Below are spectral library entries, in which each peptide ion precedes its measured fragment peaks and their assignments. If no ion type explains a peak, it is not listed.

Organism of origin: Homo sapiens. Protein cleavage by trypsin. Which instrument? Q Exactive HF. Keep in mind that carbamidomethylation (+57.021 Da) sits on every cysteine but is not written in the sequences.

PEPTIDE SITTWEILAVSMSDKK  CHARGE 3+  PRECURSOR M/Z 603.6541
129.102 21 y1-H2O
130.086 7 y1-NH3
147.112 7 y1
159.091 27 imm. W
173.128 100 a2
185.091 5 TT-H2O internal
201.123 46 b2
203.102 5 TT internal
215.138 3 IT internal
258.143 5 AVS internal
275.206 8 y2
288.133 6 TW internal
316.128 15 WE internal
417.176 3 TWE internal
429.211 6 WEI internal
477.267 3 y4
518.224 10 TTWE internal
608.305 3 y5
695.339 23 y6
703.874 8 y12++
794.408 20 y7
804.913 7 y14++
865.443 32 y8
978.525 33 y9
1091.609 19 y10
1220.654 12 y11
Match confidence: high